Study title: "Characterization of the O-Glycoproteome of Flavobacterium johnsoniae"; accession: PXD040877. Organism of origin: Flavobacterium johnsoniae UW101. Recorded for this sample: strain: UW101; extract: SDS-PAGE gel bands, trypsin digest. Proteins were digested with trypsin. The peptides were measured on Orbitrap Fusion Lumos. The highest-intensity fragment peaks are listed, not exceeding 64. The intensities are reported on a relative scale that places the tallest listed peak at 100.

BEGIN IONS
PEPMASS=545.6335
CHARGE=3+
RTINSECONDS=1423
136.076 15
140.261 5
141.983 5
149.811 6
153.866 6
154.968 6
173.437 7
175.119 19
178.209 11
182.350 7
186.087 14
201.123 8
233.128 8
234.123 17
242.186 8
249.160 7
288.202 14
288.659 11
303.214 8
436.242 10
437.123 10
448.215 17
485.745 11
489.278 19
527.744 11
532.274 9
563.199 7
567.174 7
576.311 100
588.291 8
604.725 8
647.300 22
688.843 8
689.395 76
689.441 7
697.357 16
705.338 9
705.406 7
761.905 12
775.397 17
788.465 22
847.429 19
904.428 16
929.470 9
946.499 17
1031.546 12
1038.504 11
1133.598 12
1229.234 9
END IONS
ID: IKNFTNEVISGERK 0.99
Mods: none; Calculated monoisotopic mass: 1633.8788 Da; Precursor mass error: -0.1 ppm; Backbone bonds with an ion: 7 of 13; Species: Flavobacterium johnsoniae; Measured neutral mass: 1633.879 Da; Residues whose order the peaks leave open: I1-K2, N3-T5, N6-E7, G11-E12, R13-K14
Fragment assignments: 303.214 [y2]; 489.278 [y4]; 576.311 [y5]; 288.659 [y5++]; 689.395 [y6]; 788.465 [y7]; 1031.546 [y9]; 697.357 [y12++]; 242.186 [b2]; 847.429 [b7]; 946.499 [b8]; 688.843 [y12-NH3++]; 929.470 [b8-NH3]; 201.123 [int IS]